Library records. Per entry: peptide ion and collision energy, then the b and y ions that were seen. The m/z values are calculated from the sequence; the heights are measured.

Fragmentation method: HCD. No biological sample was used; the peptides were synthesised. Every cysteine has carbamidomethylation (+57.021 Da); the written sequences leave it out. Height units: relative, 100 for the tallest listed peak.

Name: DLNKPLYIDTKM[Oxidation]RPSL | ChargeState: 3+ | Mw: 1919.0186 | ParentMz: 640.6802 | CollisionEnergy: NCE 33
m/z	intensidade	atribuição
132.102	14	y1
219.134	4	y2
229.118	53	b2
316.187	12	y3
343.161	16	b3
374.213	55	y6++
422.732	4	b7++
424.737	82	y7++
471.256	6	b4
472.288	18	y4
482.250	12	y8++
538.792	8	y9++
568.309	6	b5
620.324	31	y10++
676.866	10	y11++
681.393	20	b6
725.392	100	y12++
747.418	14	y6
789.440	18	y13++
844.456	31	b7
846.461	16	y14++
848.466	18	y7
957.540	4	b8
963.493	29	y8
1072.567	10	b9
1076.577	12	y9
1239.640	6	y10

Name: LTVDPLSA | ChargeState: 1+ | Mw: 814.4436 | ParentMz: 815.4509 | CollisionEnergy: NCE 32
m/z	intensidade	atribuição
177.087	10	y2
215.139	34	b2
290.171	9	y3
387.224	100	y4
429.234	30	b4
502.251	16	y5
526.287	16	b5
639.371	9	b6
726.403	8	b7

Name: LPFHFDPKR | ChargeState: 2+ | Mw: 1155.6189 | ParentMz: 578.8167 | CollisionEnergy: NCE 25
m/z	intensidade	atribuição
175.119	22	y1
211.144	13	b2
358.213	6	b3
400.214	27	y6++
400.267	81	y3
473.748	38	y7++
495.271	15	b4
515.294	9	y4
522.275	100	y8++
642.340	7	b5
662.362	24	y5
757.367	63	b6
799.421	21	y6
946.489	26	y7
982.515	11	b8

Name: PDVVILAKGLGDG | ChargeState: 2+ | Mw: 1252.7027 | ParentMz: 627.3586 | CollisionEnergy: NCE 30
m/z	intensidade	atribuição
191.066	2	y2
213.087	76	b2
248.088	3	y3
312.155	100	b3
361.172	2	y4
411.224	47	b4
418.193	4	y5
524.308	19	b5
546.288	18	y6
589.843	2	b12++
617.325	31	y7
637.392	6	b6
708.429	2	b7
730.409	48	y8
843.493	57	y9
893.545	4	b9
942.562	30	y10
1006.630	2	b10
1041.630	11	y11
1156.657	9	y12

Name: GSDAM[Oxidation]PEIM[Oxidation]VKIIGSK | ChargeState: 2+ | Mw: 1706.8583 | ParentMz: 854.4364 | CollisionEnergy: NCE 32
m/z	intensidade	atribuição
145.061	5	b2
147.113	15	y1
234.145	12	y2
260.088	35	b3
291.166	37	y3
331.125	56	b4
404.250	30	y4
478.160	30	b5
517.334	17	y5
567.334	3	y10++
615.860	52	y11++
645.429	21	y6
689.378	13	y12++
704.256	4	b7
724.896	4	y13++
744.498	10	y7
817.340	4	b8
891.533	17	y8
1004.617	10	y9
1133.660	4	y10
1230.713	100	y11
1377.748	3	y12

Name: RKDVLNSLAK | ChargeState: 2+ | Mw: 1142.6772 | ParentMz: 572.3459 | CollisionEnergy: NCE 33
m/z	intensidade	atribuição
147.113	99	y1
218.150	100	y2
285.203	5	b2
331.234	10	y3
363.716	5	b6++
400.230	36	b3
407.233	20	b7++
418.266	12	y4
463.775	14	b8++
499.299	25	b4
612.383	16	b5
726.426	20	b6
744.461	19	y7
813.458	34	b7
859.488	4	y8
926.542	70	b8
987.583	8	y9
997.579	78	b9